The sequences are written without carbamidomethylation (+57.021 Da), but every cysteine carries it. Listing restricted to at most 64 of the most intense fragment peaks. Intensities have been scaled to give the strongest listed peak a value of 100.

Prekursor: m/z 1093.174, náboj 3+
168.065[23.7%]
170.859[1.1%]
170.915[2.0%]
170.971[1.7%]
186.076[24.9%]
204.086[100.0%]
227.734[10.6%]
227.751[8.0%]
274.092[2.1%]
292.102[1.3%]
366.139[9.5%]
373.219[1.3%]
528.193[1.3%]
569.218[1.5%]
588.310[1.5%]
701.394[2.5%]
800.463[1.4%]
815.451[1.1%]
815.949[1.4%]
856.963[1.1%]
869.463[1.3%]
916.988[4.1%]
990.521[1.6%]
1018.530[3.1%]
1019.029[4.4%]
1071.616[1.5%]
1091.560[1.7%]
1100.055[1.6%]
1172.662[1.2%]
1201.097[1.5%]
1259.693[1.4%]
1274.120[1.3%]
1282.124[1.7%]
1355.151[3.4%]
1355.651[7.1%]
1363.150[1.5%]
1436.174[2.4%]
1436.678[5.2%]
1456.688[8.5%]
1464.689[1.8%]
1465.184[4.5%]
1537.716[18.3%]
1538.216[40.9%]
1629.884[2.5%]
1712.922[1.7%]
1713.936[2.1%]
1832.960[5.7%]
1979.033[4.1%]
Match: GKANSTGTLVITNPTR carrying about 1648 Da of N-glycan of unsettled composition
Conf.: fairly high
Peak labels: 204.086: oxonium HexNAc | 186.076: oxonium HexNAc-H2O | 168.065: oxonium HexNAc-2H2O | 366.139: oxonium HexHexNAc | 1832.960: Y1+ | 1019.029: Y2++ 13C | 916.988: Y1++ | 1979.033: Y1+Fuc+ | 1018.530: Y2++ | 701.394: y6+ | 1629.884: Y0+ | 1091.560: Y2+Fuc++ | 588.310: y5+ | 1071.616: y10+ | 1259.693: y12+ | 815.949: Y0++ 13C | 800.463: y7+ | 528.193: oxonium Hex2HexNAc | 373.219: y3+ | 1172.662: y11+ | 815.451: Y0++

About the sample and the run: Enzyme used for proteolysis: trypsin. The technique used to fragment the peptides was HCD.